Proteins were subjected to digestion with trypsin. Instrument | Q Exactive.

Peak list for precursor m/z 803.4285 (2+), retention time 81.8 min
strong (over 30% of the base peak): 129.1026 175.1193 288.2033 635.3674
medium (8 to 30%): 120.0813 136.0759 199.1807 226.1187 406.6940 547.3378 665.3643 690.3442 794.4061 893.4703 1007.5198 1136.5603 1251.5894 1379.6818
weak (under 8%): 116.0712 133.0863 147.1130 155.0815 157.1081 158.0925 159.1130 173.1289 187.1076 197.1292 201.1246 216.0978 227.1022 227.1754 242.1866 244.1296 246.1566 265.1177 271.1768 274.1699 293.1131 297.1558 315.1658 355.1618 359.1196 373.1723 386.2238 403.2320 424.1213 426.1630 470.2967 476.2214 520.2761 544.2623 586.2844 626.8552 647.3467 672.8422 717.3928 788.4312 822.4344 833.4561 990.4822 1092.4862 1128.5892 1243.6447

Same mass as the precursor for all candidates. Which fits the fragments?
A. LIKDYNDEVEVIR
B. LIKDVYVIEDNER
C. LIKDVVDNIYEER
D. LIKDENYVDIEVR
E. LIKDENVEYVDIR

Option E. Number of matched b and y ions: 8 for A, 7 for B, 7 for C, 10 for D and 13 for E.

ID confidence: 99%
Peak assignments: {"175.1193": "y1+", "288.2033": "y2+", "403.2320": "y3+", "665.3643": "y5+", "794.4061": "y6+", "893.4703": "y7+", "1007.5198": "y8+", "1136.5603": "y9+", "1251.5894": "y10+", "1379.6818": "y11+", "690.3442": "y11++", "227.1754": "b2+", "470.2967": "b4+", "157.1081": "y1-H2O+", "158.0925": "y1-NH3+", "271.1768": "y2-NH3+", "647.3467": "y5-H2O+", "990.4822": "y8-NH3+", "199.1807": "a2+", "242.1866": "int(IK)", "244.1296": "int(KD)", "265.1177": "int(EY-CO)", "293.1131": "int(EY)", "355.1618": "int(KDE-H2O)", "359.1196": "int(DEN)", "373.1723": "int(KDE)", "136.0759": "immonium Y"}